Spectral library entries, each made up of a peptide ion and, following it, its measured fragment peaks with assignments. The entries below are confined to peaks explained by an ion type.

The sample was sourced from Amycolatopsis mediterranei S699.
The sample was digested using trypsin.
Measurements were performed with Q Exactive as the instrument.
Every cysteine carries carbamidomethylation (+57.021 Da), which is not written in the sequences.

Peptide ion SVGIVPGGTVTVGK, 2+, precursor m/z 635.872
129.102:9 "y_1-H2O"; 143.118:19 "internal-GI-CO"; 147.113:4 "y_1"; 159.113:33 "a_2"; 171.113:10 "internal-GI"; 186.124:5 "y_2-H2O"
187.108:22 "b_2"; 204.134:8 "y_2"; 244.129:46 "b_3"; 270.180:6 "internal-VGI"; 313.151:4 "internal-PGGT"; 329.218:33 "a_4"
339.202:14 "b_4-H2O"; 357.213:34 "b_4"; 404.251:11 "y_4"; 408.234:14 "y_9(2+)"; 412.217:6 "internal-PGGTV"; 428.286:9 "a_5"
438.270:4 "b_5-H2O"; 456.282:7 "b_5"; 513.268:7 "internal-PGGTVT"; 718.408:7 "y_8"; 797.451:6 "y_9-H2O"; 815.462:100 "y_9"
914.530:26 "y_10"; 1084.634:7 "y_12"
Chance of being right: 0.99